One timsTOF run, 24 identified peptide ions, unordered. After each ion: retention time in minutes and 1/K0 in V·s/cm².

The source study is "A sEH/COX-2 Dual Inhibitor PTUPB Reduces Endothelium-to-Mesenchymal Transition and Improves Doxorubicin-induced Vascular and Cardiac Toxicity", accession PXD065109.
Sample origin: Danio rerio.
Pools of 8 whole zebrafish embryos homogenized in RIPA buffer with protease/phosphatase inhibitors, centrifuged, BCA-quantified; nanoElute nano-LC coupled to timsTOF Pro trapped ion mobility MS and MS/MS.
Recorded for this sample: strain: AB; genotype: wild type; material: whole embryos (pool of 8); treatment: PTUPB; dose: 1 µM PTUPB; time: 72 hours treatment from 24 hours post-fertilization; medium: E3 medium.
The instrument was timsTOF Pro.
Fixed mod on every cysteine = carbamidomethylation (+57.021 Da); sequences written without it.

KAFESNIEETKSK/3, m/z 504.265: 21.0 min, 1/K0 0.760
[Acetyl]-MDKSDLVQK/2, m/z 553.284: 26.8 min, 1/K0 0.863
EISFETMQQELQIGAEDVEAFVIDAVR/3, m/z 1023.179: 69.3 min, 1/K0 1.170
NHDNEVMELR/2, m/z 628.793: 26.5 min, 1/K0 0.915
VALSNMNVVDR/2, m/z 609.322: 54.5 min, 1/K0 0.887
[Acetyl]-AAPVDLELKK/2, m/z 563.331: 56.1 min, 1/K0 0.868
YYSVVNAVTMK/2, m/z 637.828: 59.2 min, 1/K0 0.915
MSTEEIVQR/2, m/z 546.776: 26.7 min, 1/K0 0.837
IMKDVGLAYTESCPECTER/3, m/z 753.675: 63.4 min, 1/K0 0.898
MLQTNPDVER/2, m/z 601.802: 25.4 min, 1/K0 0.878
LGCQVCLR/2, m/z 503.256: 28.0 min, 1/K0 0.813
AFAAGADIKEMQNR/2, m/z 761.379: 62.5 min, 1/K0 1.069
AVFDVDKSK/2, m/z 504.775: 24.6 min, 1/K0 0.822
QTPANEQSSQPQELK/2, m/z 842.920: 21.9 min, 1/K0 1.006
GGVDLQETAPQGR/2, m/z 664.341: 26.3 min, 1/K0 0.909
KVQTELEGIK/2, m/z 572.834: 26.2 min, 1/K0 0.868
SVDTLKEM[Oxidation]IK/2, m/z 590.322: 26.0 min, 1/K0 0.880
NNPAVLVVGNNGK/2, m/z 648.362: 31.4 min, 1/K0 0.900
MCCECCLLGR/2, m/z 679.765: 51.8 min, 1/K0 0.939
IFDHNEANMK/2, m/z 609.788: 23.5 min, 1/K0 0.918
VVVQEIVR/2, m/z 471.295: 31.7 min, 1/K0 0.806
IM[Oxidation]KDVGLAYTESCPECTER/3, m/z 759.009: 59.9 min, 1/K0 0.890
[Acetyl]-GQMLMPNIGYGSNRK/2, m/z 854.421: 58.7 min, 1/K0 1.041
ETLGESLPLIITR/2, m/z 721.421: 67.5 min, 1/K0 0.954